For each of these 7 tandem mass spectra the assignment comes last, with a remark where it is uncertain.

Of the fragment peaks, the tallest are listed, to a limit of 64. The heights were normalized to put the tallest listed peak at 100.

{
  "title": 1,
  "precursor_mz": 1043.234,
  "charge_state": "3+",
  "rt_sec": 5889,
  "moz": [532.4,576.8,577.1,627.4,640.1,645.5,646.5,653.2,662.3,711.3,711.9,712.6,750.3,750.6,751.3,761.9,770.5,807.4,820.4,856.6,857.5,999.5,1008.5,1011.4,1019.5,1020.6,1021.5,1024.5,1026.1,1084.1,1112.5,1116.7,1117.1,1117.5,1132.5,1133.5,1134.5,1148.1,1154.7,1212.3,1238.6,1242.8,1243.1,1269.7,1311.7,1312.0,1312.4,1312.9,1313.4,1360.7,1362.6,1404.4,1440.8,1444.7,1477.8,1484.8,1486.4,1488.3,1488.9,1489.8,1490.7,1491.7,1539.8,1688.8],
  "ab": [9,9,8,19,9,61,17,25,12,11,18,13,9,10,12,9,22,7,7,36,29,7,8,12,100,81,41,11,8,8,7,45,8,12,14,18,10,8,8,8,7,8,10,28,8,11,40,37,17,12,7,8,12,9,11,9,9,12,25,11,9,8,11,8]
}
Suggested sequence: [+304.2071]-LNIPNPAQTSVVVEDLLPNHSYVFR via the M+1 peak
Probability correct: 0.85
Calculated mass: 3125.6834 Da
Explained intensity: 34%
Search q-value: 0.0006
Annotated peaks: {"532.4": "b2", "577.1": "b8(2+)", "627.4": "b3-H2O or b9(2+)", "645.5": "b3", "646.5": "b3 iso1", "856.6": "b5", "1019.5": "y8", "1020.6": "y8 iso1", "1024.5": "b7", "1132.5": "y9", "1360.7": "y11"}

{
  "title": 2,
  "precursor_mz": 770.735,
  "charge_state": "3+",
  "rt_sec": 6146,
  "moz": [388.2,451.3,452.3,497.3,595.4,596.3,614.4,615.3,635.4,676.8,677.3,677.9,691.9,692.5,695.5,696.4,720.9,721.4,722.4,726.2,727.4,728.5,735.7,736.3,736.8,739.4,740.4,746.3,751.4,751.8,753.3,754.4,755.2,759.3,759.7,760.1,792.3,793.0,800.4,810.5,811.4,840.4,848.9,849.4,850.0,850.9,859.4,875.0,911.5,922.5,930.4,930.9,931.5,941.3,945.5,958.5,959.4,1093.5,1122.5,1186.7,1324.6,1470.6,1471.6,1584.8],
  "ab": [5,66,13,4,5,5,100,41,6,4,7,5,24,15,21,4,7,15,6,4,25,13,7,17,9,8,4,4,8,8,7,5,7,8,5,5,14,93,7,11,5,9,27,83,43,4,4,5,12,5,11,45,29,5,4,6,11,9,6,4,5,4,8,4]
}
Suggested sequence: NGPVEGAFSVYSDFLLYK[+304.2071]
Probability correct: 0.90
Calculated mass: 2309.1904 Da
Explained intensity: 43%
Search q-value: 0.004
Annotated peaks: {"451.3": "y1", "452.3": "y1 iso1", "497.3": "b5", "595.4": "y7(2+)", "614.4": "y2", "615.3": "y2 iso1", "676.8": "y8(2+)", "727.4": "y3", "728.5": "y3 iso1", "736.3": "b14(2+)", "792.3": "b15(2+)", "840.4": "y4", "849.4": "b16(2+)", "859.4": "b9", "930.4": "b17(2+)", "958.5": "b10", "1470.6": "b14"}

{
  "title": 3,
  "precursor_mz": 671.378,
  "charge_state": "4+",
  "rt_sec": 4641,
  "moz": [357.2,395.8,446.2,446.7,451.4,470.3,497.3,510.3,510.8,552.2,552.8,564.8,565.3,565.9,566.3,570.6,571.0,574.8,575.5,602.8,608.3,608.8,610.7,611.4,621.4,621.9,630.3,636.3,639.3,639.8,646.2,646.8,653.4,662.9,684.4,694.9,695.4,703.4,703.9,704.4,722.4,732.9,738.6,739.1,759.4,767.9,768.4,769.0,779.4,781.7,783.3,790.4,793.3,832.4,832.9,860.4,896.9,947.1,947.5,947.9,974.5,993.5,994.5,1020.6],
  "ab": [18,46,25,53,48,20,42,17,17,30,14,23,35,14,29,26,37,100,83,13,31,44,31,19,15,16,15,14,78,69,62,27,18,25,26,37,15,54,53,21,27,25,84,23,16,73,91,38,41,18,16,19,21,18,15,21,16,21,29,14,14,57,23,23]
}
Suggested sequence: DQLIYNLLK[+304.2071]EEQTPQNK[+304.2071]
Probability correct: 0.99
Calculated mass: 2681.4885 Da
Explained intensity: 29%
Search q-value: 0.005
Annotated peaks: {"357.2": "b3", "451.4": "y1", "470.3": "b4", "565.3": "y2", "571.0": "y9(3+)", "639.3": "y8(2+)", "646.2": "y11(3+)", "703.4": "b9(2+)", "738.6": "y13(3+)", "768.4": "b10(2+)", "790.4": "y4", "832.4": "b11(2+) or a7", "860.4": "b7", "947.1": "b13(2+)"}

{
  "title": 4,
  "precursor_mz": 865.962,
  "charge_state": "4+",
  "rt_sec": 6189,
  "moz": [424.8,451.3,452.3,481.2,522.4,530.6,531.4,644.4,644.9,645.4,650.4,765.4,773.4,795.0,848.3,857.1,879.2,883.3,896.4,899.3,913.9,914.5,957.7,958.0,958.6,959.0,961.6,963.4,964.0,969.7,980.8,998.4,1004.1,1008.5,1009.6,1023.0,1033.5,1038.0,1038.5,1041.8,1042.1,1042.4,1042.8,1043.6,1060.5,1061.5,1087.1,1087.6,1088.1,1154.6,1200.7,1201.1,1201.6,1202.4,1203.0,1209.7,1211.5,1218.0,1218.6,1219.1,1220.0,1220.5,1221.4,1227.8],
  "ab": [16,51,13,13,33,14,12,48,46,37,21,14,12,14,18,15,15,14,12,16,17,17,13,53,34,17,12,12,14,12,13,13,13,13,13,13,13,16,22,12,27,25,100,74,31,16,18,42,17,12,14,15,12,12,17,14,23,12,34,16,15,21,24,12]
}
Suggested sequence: [+304.2071]-NPNAM[+15.9949]LVNLEEPLASTYQDILYQAK[+304.2071] via the M+1 peak
Probability correct: 0.85
Calculated mass: 3458.8253 Da
Explained intensity: 30%
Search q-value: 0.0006
Annotated peaks: {"451.3": "y1", "452.3": "y1 iso1", "522.4": "y2", "644.4": "b9(2+)", "650.4": "y3", "848.3": "b5", "913.9": "b14(2+)", "957.7": "b15(2+)", "958.0": "y14(2+)", "1008.5": "b16(2+)", "1023.0": "y15(2+)", "1060.5": "b7", "1061.5": "b7 iso1", "1087.1": "y16(2+)", "1154.6": "y7", "1201.1": "y18(2+)", "1211.5": "b19(2+)"}

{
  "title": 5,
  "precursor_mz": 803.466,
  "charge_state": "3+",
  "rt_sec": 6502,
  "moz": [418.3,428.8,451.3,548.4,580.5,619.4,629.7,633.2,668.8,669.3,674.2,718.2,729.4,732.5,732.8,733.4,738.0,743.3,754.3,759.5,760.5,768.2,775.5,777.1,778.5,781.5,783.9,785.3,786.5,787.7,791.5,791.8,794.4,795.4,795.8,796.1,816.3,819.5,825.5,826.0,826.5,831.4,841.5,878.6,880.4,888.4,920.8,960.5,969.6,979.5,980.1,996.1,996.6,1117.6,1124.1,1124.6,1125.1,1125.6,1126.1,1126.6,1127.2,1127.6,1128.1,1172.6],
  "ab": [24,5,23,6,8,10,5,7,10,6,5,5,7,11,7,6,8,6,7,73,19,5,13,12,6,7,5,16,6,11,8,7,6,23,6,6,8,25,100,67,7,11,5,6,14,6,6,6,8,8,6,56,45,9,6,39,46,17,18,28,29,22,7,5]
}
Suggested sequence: [+304.2071]-LPEDPLLSGLLDSPALK[+304.2071] with a sodium ion in place of a proton (+21.982 Da); the site is not settled
Probability correct: 0.40
Annotated peaks: {"418.3": "b1", "451.3": "y1", "732.5": "y4", "759.5": "b4", "760.5": "b4 iso1", "777.1": "y12(2+)", "795.4": "b12(2+)", "819.5": "y5", "825.5": "y13(2+)", "969.6": "b6", "996.1": "y16(2+)"}

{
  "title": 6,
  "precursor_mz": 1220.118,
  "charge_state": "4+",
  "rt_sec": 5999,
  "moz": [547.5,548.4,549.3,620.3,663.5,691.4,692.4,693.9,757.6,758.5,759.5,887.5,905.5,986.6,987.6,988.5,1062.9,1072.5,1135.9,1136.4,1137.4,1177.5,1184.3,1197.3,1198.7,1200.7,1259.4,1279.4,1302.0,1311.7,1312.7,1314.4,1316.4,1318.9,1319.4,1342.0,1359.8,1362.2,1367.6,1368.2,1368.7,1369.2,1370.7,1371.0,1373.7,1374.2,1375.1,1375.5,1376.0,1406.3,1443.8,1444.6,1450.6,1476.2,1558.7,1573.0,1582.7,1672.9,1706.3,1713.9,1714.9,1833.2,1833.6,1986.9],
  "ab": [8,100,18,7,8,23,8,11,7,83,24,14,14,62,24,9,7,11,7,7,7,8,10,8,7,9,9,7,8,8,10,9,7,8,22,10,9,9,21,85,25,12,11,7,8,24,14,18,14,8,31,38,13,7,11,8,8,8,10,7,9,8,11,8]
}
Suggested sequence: [+304.2071]-DTVAPVVPDLSSDIDTSNFDDLEEDK[+304.2071]GEEETFPIPK[+304.2071] via the M+1 peak
Probability correct: 0.75
Runners-up: [+304.2071]-DTVAPVVPDLSSDIDTSN[+0.9840]FDDLEEDK[+304.2071]GEEETFPIPK[+304.2071] (0.15)
Deamidation and a 13C precursor both add about 1 Da.
Annotated peaks (top candidate): {"548.4": "y2", "549.3": "y2 iso1", "620.3": "b3", "691.4": "b4", "692.4": "b4 iso1", "758.5": "y4", "759.5": "y4 iso1", "887.5": "b6", "905.5": "y5", "986.6": "b7", "987.6": "b7 iso1", "1197.3": "b20(2+)", "1198.7": "b9", "1311.7": "b10", "1374.2": "y18(2+)", "1375.5": "b23(2+)", "1713.9": "b14"}

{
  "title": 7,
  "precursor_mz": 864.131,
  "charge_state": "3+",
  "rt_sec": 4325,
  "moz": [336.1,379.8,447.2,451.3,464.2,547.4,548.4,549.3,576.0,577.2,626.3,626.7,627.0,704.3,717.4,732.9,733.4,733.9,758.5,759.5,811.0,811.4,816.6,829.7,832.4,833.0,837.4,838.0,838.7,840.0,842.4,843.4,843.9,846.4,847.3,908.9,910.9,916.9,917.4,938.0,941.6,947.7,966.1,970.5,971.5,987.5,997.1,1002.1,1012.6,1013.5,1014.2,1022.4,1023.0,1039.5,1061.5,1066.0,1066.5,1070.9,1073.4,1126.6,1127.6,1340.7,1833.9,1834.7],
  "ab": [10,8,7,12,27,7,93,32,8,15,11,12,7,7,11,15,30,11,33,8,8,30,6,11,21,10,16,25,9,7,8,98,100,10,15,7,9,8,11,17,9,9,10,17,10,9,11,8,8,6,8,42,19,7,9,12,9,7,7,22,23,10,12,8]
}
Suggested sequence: YTPVQQGPVGVNVTYGGDPIPK[+304.2071]
Probability correct: 0.99
Calculated mass: 2589.3763 Da
Explained intensity: 46%
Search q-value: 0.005
Annotated peaks: {"379.8": "y4(2+)", "451.3": "y1", "548.4": "y2", "549.3": "y2 iso1", "576.0": "y8(2+)", "626.3": "y9(2+)", "717.4": "b6", "732.9": "y11(2+)", "758.5": "y4", "759.5": "y4 iso1", "811.4": "y13(2+)", "843.4": "a8", "908.9": "y15(2+)", "917.4": "b18(2+)", "970.5": "b9", "971.5": "b9 iso1", "987.5": "y7", "1022.4": "b20(2+)", "1061.5": "b21-H2O(2+)", "1066.0": "y18(2+)", "1126.6": "b11"}

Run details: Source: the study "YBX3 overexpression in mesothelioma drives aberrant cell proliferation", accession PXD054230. Source organism: Homo sapiens. OOPS (AGPC phase partition) interfaces and inputs solubilised in RapiGest, reduced, alkylated, trypsin digested, TMTpro labelled, high-pH reverse-phase fractionated; nano-LC C18 on Orbitrap Eclipse, DDA with TMT MS2/MS3. Experimental condition: material: cultured cells; mixed conditions: mesothelioma patient-derived cell lines 7T, 8T, 13T and healthy primary control cells. Enzyme used for proteolysis: trypsin. MS2 fragmentation method: CID. Low-resolution MS/MS; allow 0.5 m/z on fragment masses.